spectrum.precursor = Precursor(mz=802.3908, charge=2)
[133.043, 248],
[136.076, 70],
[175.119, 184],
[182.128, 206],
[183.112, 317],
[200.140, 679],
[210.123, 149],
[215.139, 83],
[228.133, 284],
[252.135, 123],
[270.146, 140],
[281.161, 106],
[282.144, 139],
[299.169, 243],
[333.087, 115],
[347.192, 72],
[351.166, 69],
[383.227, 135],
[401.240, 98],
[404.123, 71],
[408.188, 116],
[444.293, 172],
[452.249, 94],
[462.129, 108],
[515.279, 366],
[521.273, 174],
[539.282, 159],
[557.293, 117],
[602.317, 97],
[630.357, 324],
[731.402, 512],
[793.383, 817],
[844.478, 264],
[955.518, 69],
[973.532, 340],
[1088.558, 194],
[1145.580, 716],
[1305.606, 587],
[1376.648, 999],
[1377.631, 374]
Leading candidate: QVAC(cam)GDELTGEGVIR
Match confidence: 99%
Mods: carbamidomethylation on C4; Mass error: -0.1 ppm; Explained intensity: 70%; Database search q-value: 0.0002; Protein match: Cubilin (CUBN, O60494); Measured neutral mass: 1602.767 Da; Residues the ladder does not order: Q1-V2, E7-L8, G10-E11, G12-I14
Fragment matches: 133.043 (imm C(cam)), 175.119 (y1), 200.140 (a2), 210.123 (b2-H2O), 215.139 (LT internal), 228.133 (b2), 281.161 (b3-H2O), 282.144 (b3-NH3), 299.169 (b3), 333.087 (C(cam)GD internal), 404.123 (AC(cam)GD internal), 444.293 (y4), 462.129 (C(cam)GDE internal), 630.357 (y6), 731.402 (y7), 793.383 (parent-H2O^2), 955.518 (y9-H2O), 973.532 (y9), 1088.558 (y10), 1145.580 (y11), 1305.606 (y12), 1376.648 (y13)

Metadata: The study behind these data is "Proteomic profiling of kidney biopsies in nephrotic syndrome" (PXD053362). Source species: Homo sapiens. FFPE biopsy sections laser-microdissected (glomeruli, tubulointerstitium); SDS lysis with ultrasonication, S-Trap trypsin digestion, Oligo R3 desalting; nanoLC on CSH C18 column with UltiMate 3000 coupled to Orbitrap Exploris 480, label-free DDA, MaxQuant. Conditions of this sample: material: laser-microdissected kidney biopsy tissue (FFPE); clinical group: idiopathic nephrotic syndrome. Digestion: trypsin. The spectra come from Orbitrap Exploris 480, and fragmentation was by HCD.